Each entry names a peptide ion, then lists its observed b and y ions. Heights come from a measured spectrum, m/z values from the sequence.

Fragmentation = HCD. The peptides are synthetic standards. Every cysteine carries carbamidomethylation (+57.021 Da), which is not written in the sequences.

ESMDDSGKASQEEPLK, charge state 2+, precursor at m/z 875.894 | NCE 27
147.113 15 y1
357.250 100 y3
486.292 11 y4
578.176 12 b5
644.823 36 y12²⁺
702.336 17 y13²⁺
767.856 34 y14²⁺
811.372 61 y15²⁺
830.425 17 y7
850.325 11 b8
901.463 50 y8
921.362 13 b9
1086.579 14 y10
1173.611 34 y11
1394.538 57 b13
1403.665 10 y13

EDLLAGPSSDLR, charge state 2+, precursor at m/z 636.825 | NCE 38
175.119 57 y1
245.077 97 b2
288.203 94 y2
358.161 44 b3
572.304 23 y11²⁺
577.294 6 y5
674.347 34 y6
731.368 90 y7
802.405 100 y8
915.489 19 y9

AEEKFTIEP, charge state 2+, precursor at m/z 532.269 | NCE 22
116.071 77 y1
201.087 12 b2
245.113 9 y2
474.737 23 b8²⁺
706.341 9 b6
819.425 26 b7
863.451 9 y7
948.467 100 b8

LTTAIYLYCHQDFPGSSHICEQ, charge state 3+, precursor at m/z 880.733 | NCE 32
147.076 15 y1
215.139 41 b2
276.119 8 y2
316.187 9 b3
387.224 40 b4
436.150 34 y3
500.308 7 b5
507.719 9 y9²⁺
549.234 10 y4
663.371 4 b6
686.293 24 y5
771.326 15 y13²⁺
773.325 13 y6
851.341 22 y14²⁺
860.357 11 y7
917.378 17 y8
932.872 17 y15²⁺
989.415 14 y16²⁺
1014.431 100 y9
1070.946 25 y17²⁺
1127.488 31 y18²⁺
1161.499 29 y10
1163.007 4 y19²⁺
1213.531 7 y20²⁺
1276.526 15 y11
1404.585 6 y12
1479.694 3 b12
1541.644 10 y13
1626.762 2 b13
1701.674 6 y14
1864.738 3 y15

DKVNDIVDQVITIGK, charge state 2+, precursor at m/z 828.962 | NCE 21
147.113 8 y1
204.134 92 y2
244.129 51 b2
317.218 30 y3
343.198 62 b3
418.266 90 y4
457.241 18 b4
531.350 33 y5
572.267 76 b5
630.419 16 y6
670.856 12 b12²⁺
685.352 60 b6
707.401 12 y13²⁺
755.909 7 b14²⁺
758.477 72 y7
771.448 65 y14²⁺
784.420 56 b7
873.504 62 y8
899.447 74 b8
972.572 100 y9
1027.505 10 b9
1085.656 57 y10
1126.574 26 b10
1200.683 26 y11
1239.658 62 b11
1314.726 75 y12
1340.706 14 b12
1413.795 54 y13
1453.790 56 b13
1510.811 10 b14

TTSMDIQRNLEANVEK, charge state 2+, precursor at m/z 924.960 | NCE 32
147.113 67 y1
203.103 36 b2
276.155 100 y2
290.135 12 b3
375.224 43 y3
489.267 33 y4
524.248 9 b9²⁺
536.202 22 b5
560.304 59 y5
580.790 20 b10²⁺
645.311 34 b11²⁺
649.286 12 b6
657.362 48 y11²⁺
680.830 19 b12²⁺
689.346 23 y6
714.876 12 y12²⁺
737.851 19 b13²⁺
780.396 10 y13²⁺
787.386 34 b14²⁺
823.912 32 y14²⁺
851.907 12 b15²⁺
874.436 11 y15²⁺
933.446 17 b8
1047.489 19 b9
1072.575 12 y9
1160.573 38 b10
1200.633 17 y10
1289.615 95 b11
1313.717 13 y11
1360.653 46 b12
1428.744 22 y12
1474.695 71 b13
1559.785 10 y13
1573.764 46 b14
1646.817 7 y14
1702.807 38 b15

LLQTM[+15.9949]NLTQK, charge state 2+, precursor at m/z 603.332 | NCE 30
147.113 22 y1
227.175 53 b2
275.171 12 y2
355.234 15 b3
375.694 3 y6²⁺
376.219 47 y3
426.218 3 y7²⁺
456.282 3 b4
489.303 11 y4
490.247 25 y8²⁺
546.790 16 y9²⁺
603.346 48 y5
717.360 4 b6
750.381 24 y6
830.444 4 b7
851.429 100 y7
931.492 1 b8
979.488 81 y8
1092.572 10 y9

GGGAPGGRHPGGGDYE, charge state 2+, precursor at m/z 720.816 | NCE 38
115.050 10 b2
148.060 9 y1
172.072 100 b3
243.109 19 b4
311.124 17 y2
340.162 3 b5
374.186 2 b9²⁺
397.183 2 b6
451.223 4 b11²⁺
479.734 2 b12²⁺
508.244 2 b13²⁺
540.194 2 y5
551.239 3 y11²⁺
565.758 23 b14²⁺
597.215 2 y6
599.765 43 y12²⁺
610.306 38 b8
635.284 3 y13²⁺
647.290 3 b15²⁺
663.795 2 y14²⁺
694.268 42 y7
747.365 36 b9
831.327 6 y8
901.439 3 b11
958.460 2 b12
987.428 3 y9
1015.482 1 b13
1044.449 9 y10
1101.471 20 y11
1130.509 14 b14
1198.524 75 y12